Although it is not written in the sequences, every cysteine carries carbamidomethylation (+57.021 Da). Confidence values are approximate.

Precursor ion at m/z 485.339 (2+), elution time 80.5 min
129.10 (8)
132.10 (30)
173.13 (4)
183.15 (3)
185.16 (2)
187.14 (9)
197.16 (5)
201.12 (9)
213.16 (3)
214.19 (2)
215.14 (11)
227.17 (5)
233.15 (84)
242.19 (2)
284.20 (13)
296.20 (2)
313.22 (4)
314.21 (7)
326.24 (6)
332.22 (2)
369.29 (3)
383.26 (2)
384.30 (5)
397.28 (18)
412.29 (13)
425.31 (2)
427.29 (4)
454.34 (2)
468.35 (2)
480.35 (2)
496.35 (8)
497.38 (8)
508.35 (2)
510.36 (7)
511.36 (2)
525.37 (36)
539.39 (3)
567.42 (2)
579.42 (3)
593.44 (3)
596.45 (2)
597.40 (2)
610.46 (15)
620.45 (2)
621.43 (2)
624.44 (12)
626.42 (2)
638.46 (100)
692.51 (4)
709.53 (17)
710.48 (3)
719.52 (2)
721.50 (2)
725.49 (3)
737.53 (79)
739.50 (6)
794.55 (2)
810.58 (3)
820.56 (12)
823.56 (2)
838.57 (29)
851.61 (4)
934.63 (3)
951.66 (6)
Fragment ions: y(1) (132.10) | internal VT-CO (173.13) | internal VL-CO (185.16) | internal VT (201.12) | internal VL (213.16) | a(2) (214.19) | y(2)-H2O (215.14) | internal LL (227.17) | y(2) (233.15) | b(2) (242.19) | internal LAV (284.20) | b(3)-NH3 (296.20) | b(3) (313.22) | y(3)-H2O (314.21) | internal VLL (326.24) | y(3) (332.22) | a(4) (384.30) | internal LAVL (397.28) | b(4) (412.29) | internal VLLV (425.31) | y(4)-H2O (427.29) | a(5) (497.38) | b(5)-NH3 (508.35) | b(5) (525.37) | a(6) (610.46) | b(6)-H2O (620.45) | b(6)-NH3 (621.43) | b(6) (638.46) | a(7) (709.53) | y(7)-H2O (710.48) | b(7)-H2O (719.52) | b(7) (737.53) | a(8) (810.58) | b(8)-H2O (820.56) | y(8)-H2O (823.56) | b(8) (838.57)
ID: KLAVLLVTL (confidence 99%)
PTMs: none | Calculated monoisotopic mass: 968.6634 Da | Backbone bonds with an ion: 7 of 8 | Protein: Protein unc-93 homolog B1 (UNC93B1, Q9H1C4) | Protein positions: 496-504

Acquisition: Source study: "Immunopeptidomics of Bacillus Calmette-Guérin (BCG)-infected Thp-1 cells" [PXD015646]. Recorded for this sample: organism: Homo sapiens infected with Mycobacterium bovis BCG; strain: THP-1; material: macrophage-like cells (PMA-differentiated); treatment: infection with BCG-GFP; extract: HLA class I-bound peptides (W6/32 immunoprecipitation); fraction: pooled even HPLC fractions. No protease step here; the peptides were measured undigested. What were the spectra measured on? Orbitrap Fusion Lumos.